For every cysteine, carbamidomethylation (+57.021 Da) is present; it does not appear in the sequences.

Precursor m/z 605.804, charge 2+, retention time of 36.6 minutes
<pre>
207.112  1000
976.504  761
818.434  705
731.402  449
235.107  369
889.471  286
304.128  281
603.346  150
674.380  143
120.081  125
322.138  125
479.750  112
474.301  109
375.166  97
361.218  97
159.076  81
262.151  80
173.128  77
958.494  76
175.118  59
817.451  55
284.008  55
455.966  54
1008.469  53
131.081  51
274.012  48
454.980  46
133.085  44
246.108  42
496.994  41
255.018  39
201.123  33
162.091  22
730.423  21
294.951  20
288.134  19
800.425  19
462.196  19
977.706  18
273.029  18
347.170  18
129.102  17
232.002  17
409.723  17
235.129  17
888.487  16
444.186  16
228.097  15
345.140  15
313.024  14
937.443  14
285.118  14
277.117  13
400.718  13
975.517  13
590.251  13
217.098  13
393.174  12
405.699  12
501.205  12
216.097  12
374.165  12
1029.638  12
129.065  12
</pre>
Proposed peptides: {"SFSASGAQ[Deamidated]IVSR": "high"}
Modifications: deamidation on Q8
Molecular formula: C51H83N15O19
Cleavages seen: 10 of 11
Protein: von Willebrand factor C and EGF domain-containing protein (VWCE, Q96DN2)
Position in protein: 875-886
Species: Homo sapiens
Precursor neutral mass: 1209.593 Da
Fragment matches:
207.11: a2
976.50: y10
818.43: y8
731.40: y7
235.11: b2
889.47: y9
304.13: b3-H2O
603.35: y5
674.38: y6
120.08: imm F
322.14: b3
479.75: y10-H2O(2+)
474.30: y4
375.17: b4-H2O
361.22: y3
159.08: int SA
262.15: y2
958.49: y10-H2O
175.12: y1
131.08: int SA-CO
246.11: int SAS
800.43: y8-H2O
462.20: b5-H2O
409.72: y8(2+)
228.10: int SAS-H2O
345.14: int SGAQ[Deamidated]
400.72: y8-H2O(2+)
590.25: b7-H2O
217.10: b2-H2O
393.17: b4
216.10: int ASG
129.07: int GA

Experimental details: The biological material was derived from Homo sapiens. Enzyme: trypsin. The data were collected using HCD fragmentation.